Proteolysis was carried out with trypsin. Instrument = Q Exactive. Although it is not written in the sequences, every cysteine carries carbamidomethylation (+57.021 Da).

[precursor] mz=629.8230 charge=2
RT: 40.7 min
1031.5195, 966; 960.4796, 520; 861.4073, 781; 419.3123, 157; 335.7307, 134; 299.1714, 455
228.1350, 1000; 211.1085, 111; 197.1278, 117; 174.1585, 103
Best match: VQAVSNELGGER
Reliability: 0.90
Chemical formula: C51H87N17O20
Explained intensity: 88%
Bond coverage: 3 of 11
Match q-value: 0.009
Measured neutral mass: 1257.631 Da
Residues the ladder does not order: V1-Q2, S5-R12
Explained peaks: y8 861.4073, y9 960.4796, y10 1031.5195, b2 228.1350, b3 299.1714, b2-NH3 211.1085